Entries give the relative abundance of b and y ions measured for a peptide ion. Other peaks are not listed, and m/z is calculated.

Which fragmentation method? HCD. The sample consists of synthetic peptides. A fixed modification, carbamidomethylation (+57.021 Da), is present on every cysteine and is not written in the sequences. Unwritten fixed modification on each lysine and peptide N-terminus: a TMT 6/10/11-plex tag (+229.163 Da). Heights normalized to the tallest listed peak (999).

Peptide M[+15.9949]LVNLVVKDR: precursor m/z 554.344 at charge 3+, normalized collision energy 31
175.119	999	y1
290.146	20	y2
324.206	20	y3++
373.740	50	y4++
377.206	70	b1
423.274	50	y5++
479.816	30	y6++
490.290	70	b2
536.837	50	y7++
586.372	110	y8++
589.358	50	b3
642.914	200	y9++
647.404	30	y3
686.444	90	b8++
703.401	200	b4
743.957	809	b9++
746.472	130	y4
816.485	140	b5
845.541	60	y5
915.553	40	b6
958.625	20	y6
1072.668	40	y7

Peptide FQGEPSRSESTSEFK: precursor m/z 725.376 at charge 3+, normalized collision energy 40
376.276	490	y1
377.239	380	b1
505.297	290	b2
516.277	60	b7++
523.344	460	y2
562.319	250	b3
624.315	80	b9++
650.341	30	y9++
652.387	190	y3
667.831	30	b10++
691.361	999	b4
718.354	30	b11++
739.419	320	y4
742.383	320	y11++
761.870	30	b12++
788.414	40	b5
826.392	140	b13++
835.415	100	y13++
840.466	170	y5
875.446	90	b6
899.444	140	y14++
899.926	160	b14++
927.498	240	y6
1031.547	30	b7
1056.541	80	y7
1143.573	180	y8
1247.622	30	b9
1651.776	30	b13

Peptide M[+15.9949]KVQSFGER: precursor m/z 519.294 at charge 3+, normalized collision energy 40
175.119	999	y1
304.162	22	y2
361.183	77	y3
367.735	33	b2++
377.206	22	b1
417.270	33	b3++
481.299	44	b4++
508.251	110	y4
524.815	55	b5++
590.338	373	y8++
595.283	143	y5
598.349	11	b6++
626.860	33	b7++
691.381	22	b8++
723.342	143	y6
822.410	154	y7

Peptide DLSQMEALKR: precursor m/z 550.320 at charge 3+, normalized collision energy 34
175.119	450	y1
323.234	20	y3++
345.197	250	b1
358.753	999	y4++
458.281	120	b2
488.794	30	y6++
545.313	240	b3
552.823	60	y7++
596.339	210	y8++
652.882	669	y9++
673.372	500	b4
716.498	20	y4
737.921	619	b9++
804.412	250	b5
845.541	60	y5
933.455	370	b6
976.581	20	y6
1004.492	150	b7
1117.576	30	b8

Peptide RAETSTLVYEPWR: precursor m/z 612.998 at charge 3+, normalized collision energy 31
175.119	519	y1
293.679	130	b3++
387.719	100	b5++
438.243	380	b6++
458.251	699	y3
494.785	769	b7++
544.319	909	b8++
587.294	260	y4
625.851	320	b9++
690.372	679	b10++
738.898	100	b11++
750.357	999	y5
849.425	609	y6
875.478	190	b6
962.509	190	y7
988.562	210	b7
1063.557	90	y8
1087.631	120	b8

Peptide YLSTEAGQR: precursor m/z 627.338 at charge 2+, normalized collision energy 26
175.119	480	y1
360.199	70	y3
393.234	470	b1
431.236	999	y4
506.318	240	b2
593.350	160	b3
661.326	70	y6
694.397	130	b4
748.358	270	y7
823.440	979	b5
861.442	410	y8
894.477	370	b6
951.498	190	b7
1079.557	300	b8

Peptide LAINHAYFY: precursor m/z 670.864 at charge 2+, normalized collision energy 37
182.081	10	y1
329.150	40	y2
343.254	30	b1
389.742	589	b5++
414.291	90	b2
425.261	240	b6++
506.793	30	b7++
527.375	130	b3
580.327	10	b8++
641.418	999	b4
778.477	70	b5
849.514	30	b6

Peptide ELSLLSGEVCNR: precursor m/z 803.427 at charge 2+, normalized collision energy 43
175.119	470	y1
289.162	110	y2
359.213	999	b1
449.193	70	y3
472.297	440	b2
548.261	140	y4
559.329	789	b3
672.413	460	b4
734.325	60	y6
785.497	190	b5
821.357	60	y7
872.529	80	b6
929.551	80	b7
934.441	50	y8
1058.593	60	b8
1134.557	60	y10
1247.641	40	y11

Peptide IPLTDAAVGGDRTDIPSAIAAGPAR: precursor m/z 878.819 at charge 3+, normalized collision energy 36
175.119	50	y1
343.209	20	y3
343.254	460	b1
400.230	20	y4
471.267	20	y5
542.305	30	y6
553.391	20	b3
655.389	10	y7
698.389	160	y14++
769.466	90	b5
784.413	30	y16++
806.431	170	b14++
812.924	20	y17++
813.458	20	y9
840.503	20	b6
862.458	20	y18++
862.973	40	b15++
897.977	20	y19++
910.510	180	y10
911.540	80	b7
933.495	360	y20++
990.534	30	b18++
1010.608	30	b8
1023.595	230	y11
1041.532	50	y22++
1047.076	20	b19++
1082.594	20	b20++
1098.074	30	y23++
1118.113	10	b21++
1138.621	50	y12
1146.624	999	b22++
1230.668	30	b24++
1239.678	230	b11
1395.779	20	b12